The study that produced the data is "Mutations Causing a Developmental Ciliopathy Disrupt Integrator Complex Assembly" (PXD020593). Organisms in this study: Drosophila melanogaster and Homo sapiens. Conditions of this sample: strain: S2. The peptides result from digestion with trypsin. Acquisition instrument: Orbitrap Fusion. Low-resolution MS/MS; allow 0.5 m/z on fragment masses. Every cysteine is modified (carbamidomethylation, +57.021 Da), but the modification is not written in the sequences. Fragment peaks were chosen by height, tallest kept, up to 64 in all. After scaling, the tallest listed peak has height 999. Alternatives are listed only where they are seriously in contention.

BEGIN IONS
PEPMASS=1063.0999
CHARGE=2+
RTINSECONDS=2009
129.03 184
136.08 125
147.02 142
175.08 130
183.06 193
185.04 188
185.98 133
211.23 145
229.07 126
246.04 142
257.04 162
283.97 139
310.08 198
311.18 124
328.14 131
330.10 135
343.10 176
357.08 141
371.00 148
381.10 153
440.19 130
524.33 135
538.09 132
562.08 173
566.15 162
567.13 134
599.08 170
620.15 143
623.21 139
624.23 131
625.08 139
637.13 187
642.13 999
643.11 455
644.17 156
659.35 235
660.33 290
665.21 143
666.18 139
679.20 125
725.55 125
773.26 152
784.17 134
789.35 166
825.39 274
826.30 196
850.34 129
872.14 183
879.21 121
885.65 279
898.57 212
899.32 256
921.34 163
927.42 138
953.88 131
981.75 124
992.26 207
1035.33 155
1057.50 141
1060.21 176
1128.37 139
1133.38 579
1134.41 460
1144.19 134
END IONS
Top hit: unidentified
Observed mass: 2124.185 Da